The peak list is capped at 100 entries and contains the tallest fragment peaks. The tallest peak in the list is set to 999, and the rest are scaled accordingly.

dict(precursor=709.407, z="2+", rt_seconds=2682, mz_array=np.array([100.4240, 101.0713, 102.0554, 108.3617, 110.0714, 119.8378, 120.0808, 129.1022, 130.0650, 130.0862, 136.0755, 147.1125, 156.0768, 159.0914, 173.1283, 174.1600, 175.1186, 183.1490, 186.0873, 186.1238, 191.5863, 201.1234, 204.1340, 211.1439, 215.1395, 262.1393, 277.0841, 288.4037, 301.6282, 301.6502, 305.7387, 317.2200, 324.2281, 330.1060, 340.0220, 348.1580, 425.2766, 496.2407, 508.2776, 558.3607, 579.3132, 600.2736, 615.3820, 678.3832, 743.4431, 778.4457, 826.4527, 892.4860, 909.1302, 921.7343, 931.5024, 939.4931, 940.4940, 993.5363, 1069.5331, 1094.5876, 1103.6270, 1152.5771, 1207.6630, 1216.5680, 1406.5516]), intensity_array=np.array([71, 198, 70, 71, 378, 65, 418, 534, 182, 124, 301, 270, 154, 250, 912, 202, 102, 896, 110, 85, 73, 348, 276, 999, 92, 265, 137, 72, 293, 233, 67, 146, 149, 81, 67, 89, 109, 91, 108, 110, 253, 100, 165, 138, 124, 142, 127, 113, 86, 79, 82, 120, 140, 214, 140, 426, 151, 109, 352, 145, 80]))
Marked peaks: imm(Q) = 101.0713, y1-H2O = 129.1022, y1-NH3 = 130.0862, imm(Y) = 136.0755, y1 = 147.1125, a2 = 183.1490, y2-H2O = 186.1238, y2 = 204.1340, b2 = 211.1439, y3 = 317.2200, b3 = 324.2281, b4 = 425.2766, y5 = 558.3607, y6 = 615.3820, y7 = 778.4457, y8 = 892.4860, y9 = 993.5363, y10 = 1094.5876, y11 = 1207.6630
Plausible peptides:
  PLLTTNYGQLLGK: 0.99
Chemical formula: C65H108N16O19 | Calculated monoisotopic mass: 1416.7977 Da | Bonds covered: 10 of 12 | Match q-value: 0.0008 | Precursor neutral mass: 1416.799 Da | Residues the ladder does not order: P1-L2, Q9-L10

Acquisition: The sample comes from Xenopus laevis. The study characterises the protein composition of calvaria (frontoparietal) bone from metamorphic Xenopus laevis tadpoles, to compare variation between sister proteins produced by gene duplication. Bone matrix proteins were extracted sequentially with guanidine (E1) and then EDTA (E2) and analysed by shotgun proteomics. Sample conditions: material: calvaria bone (frontoparietal); time: stage NF60 (metamorphic tadpole). Digestion: trypsin. Measured on Q Exactive HF-X (HCD).